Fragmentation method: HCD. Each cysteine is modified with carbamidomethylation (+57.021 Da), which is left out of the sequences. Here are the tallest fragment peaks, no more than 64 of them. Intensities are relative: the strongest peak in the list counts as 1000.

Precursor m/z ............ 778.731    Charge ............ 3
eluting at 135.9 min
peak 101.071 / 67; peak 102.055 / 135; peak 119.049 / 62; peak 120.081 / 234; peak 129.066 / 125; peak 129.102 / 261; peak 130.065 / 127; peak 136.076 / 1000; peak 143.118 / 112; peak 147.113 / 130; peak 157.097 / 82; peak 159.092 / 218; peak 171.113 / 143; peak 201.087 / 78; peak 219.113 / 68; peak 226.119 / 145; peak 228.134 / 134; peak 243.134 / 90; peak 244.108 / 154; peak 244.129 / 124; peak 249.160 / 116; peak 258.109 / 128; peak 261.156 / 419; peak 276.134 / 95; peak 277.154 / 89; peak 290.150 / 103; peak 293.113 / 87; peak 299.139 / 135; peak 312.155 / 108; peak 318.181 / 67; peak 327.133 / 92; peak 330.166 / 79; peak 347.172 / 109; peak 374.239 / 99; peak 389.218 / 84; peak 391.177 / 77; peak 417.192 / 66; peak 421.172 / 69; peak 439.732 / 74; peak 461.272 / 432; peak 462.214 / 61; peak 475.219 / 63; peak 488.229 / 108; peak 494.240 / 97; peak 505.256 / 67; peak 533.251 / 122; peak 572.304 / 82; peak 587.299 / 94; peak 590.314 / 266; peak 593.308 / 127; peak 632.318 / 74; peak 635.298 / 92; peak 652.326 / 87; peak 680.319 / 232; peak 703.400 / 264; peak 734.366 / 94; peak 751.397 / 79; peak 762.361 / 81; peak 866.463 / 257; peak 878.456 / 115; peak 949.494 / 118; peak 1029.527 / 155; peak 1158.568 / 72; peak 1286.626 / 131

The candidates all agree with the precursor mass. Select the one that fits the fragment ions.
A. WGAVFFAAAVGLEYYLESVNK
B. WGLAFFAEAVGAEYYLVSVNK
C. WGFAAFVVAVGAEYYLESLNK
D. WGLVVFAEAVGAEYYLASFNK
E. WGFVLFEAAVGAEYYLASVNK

WGFAAFVVAVGAEYYLESLNK (C). b and y ions matched to peaks: 3 for A, 4 for B, 17 for C, 3 for D and 4 for E.

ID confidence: very strong, 99%
Marked peaks: [(101.07, "internal GA-CO"), (102.06, "imm(E)"), (120.08, "imm(F)"), (129.07, "internal GA"), (129.10, "y1-H2O+"), (136.08, "imm(Y)"), (143.12, "internal VA-CO"), (147.11, "y1+"), (157.10, "internal VG"), (159.09, "imm(W)"), (171.11, "internal VA"), (201.09, "internal AE"), (219.11, "internal FA"), (228.13, "internal LN"), (243.13, "internal LE"), (244.11, "b2+"), (244.13, "y2-NH3+"), (249.16, "internal YL-CO"), (258.11, "internal GAE"), (261.16, "y2+"), (276.13, "internal GFA"), (277.15, "internal YL"), (290.15, "internal FAA"), (293.11, "internal EY"), (299.14, "internal YY-CO"), (312.16, "internal LES-H2O"), (318.18, "internal AFV"), (327.13, "internal YY"), (330.17, "internal LES"), (347.17, "internal GFAA"), (374.24, "y3+"), (389.22, "internal AAFV"), (391.18, "b3+"), (421.17, "internal GAEY"), (461.27, "y4+"), (462.21, "b4+"), (505.26, "a5+"), (533.25, "b5+"), (572.30, "y5-H2O+"), (590.31, "y5+"), (635.30, "y11-NH3++"), (652.33, "a6+"), (680.32, "b6+"), (703.40, "y6+"), (866.46, "y7+"), (878.46, "b8+"), (949.49, "b9+"), (1029.53, "y8+"), (1158.57, "y9+"), (1286.63, "y11+")]